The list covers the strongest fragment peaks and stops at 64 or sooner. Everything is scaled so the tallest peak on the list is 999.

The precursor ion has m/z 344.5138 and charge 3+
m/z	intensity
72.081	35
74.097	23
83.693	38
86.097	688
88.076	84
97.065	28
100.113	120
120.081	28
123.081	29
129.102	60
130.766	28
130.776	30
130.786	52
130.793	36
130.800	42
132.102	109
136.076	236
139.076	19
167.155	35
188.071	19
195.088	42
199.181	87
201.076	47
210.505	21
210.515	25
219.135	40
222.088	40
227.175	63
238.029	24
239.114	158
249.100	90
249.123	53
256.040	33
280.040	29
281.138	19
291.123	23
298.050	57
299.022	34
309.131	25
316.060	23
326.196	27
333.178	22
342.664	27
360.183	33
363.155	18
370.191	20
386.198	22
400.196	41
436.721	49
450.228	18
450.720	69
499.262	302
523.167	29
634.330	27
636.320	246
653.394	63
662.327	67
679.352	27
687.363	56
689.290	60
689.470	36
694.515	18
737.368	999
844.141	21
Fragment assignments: 132.102 -> y1 | 239.114 -> b2 | 737.368 -> b7 | 450.720 -> b8^2+ | 360.183 -> b7-H2O^2+ | 195.088 -> int. HG | 86.097 -> immonium L/I | 136.076 -> immonium Y
Proposed sequence: THGGRIDYI, probability 85%; another sequence or form, probability 15%
PTMs: none; Mass error: -0.0 ppm; Share of listed intensity explained: 47%; Protein match: Adenine phosphoribosyltransferase (APRT, P07741); Organism: Homo sapiens; Precursor neutral mass: 1030.520 Da; Stretches of unproven order: T1-H2, G3-D7

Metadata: In terms of species, the sample is from Homo sapiens. Recorded for this sample: material: lung tumor tissue; clinical group: non-small cell lung carcinoma; extract: MHC class I immunoprecipitation (W6/32), eluted peptides. These are peptides measured without any protease digest. Mass spectrometer: orbitrap.